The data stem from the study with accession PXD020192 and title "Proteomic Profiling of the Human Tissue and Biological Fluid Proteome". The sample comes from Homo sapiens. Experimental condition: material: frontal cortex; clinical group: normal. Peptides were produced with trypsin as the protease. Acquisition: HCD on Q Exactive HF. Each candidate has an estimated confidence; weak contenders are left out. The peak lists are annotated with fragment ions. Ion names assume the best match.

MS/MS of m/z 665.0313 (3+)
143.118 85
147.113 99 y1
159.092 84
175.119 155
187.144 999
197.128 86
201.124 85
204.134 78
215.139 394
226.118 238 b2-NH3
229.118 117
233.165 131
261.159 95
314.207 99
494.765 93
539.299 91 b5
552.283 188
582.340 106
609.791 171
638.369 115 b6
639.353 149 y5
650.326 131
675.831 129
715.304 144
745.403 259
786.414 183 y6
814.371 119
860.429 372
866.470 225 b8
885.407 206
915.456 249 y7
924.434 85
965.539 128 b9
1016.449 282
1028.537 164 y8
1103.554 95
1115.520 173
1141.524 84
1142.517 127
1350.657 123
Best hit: KNPQAVLDVLEFYNSKK (99%)
Monoisotopic mass: 1992.0680 Da
Error: +2.0 ppm
Explained intensity: 24%
Bond coverage: 8 of 16
Species: Homo sapiens
Precursor neutral mass: 1992.072 Da
Probable co-eluting peptide: TLVMAVYDFDR/2 at m/z 665.33, with 175.12 -> y1, 215.14 -> b2, 314.21 -> b3, 715.30 -> y5, 814.37 -> y6, 885.41 -> y7, 1016.45 -> y8, 1115.52 -> y9